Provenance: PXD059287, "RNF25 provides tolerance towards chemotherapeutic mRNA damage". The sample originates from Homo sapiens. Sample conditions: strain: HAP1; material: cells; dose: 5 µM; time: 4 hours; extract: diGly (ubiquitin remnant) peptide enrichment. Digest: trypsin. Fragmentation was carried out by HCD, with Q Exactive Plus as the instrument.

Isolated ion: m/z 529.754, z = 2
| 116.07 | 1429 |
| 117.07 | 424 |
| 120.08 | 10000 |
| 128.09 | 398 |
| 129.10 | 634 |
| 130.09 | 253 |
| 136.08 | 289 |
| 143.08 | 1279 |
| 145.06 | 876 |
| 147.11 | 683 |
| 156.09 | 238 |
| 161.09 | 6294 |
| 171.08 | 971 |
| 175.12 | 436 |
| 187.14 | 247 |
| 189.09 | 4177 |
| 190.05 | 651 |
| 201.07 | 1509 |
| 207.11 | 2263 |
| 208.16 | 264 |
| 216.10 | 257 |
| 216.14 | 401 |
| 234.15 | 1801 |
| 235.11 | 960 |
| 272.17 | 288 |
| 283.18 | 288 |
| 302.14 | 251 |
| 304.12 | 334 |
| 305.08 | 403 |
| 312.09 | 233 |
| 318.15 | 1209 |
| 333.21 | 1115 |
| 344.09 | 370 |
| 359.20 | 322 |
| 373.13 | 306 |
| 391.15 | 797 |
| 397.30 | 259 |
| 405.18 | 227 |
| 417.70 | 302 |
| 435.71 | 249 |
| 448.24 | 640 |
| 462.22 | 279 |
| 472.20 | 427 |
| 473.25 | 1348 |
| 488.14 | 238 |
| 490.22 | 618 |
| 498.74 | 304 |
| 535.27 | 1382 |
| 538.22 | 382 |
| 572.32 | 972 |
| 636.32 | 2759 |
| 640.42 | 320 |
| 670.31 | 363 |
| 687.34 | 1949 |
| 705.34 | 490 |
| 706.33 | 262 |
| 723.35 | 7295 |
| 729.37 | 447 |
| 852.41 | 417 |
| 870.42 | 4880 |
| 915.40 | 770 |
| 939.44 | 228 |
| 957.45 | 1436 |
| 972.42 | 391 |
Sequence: TSFSTSDVSK
Estimated probability: 0.99
PTMs: none; Formula: C44H71N11O19; Cleavages seen: 9 of 9; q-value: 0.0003
Peak assignments:
| m/z | ion |
|---|---|
| 120.08 | immonium F |
| 129.10 | y_1-H2O+ |
| 130.09 | y_1-NH3+ |
| 147.11 | y_1+ |
| 161.09 | a_2+ |
| 171.08 | b_2-H2O+ |
| 189.09 | b_2+ |
| 207.11 | int. SF-CO |
| 216.14 | y_2-H2O+ |
| 234.15 | y_2+ |
| 235.11 | int. SF |
| 302.14 | int. SDV |
| 304.12 | int. TSD |
| 318.15 | b_3-H2O+ |
| 333.21 | y_3+ |
| 391.15 | int. STSD |
| 405.18 | b_4-H2O+ |
| 435.71 | y_8++ |
| 448.24 | y_4+ |
| 535.27 | y_5+ |
| 636.32 | y_6+ |
| 705.34 | y_7-H2O+ |
| 706.33 | y_7-NH3+ |
| 723.35 | y_7+ |
| 852.41 | y_8-H2O+ |
| 870.42 | y_8+ |
| 939.44 | y_9-H2O+ |
| 957.45 | y_9+ |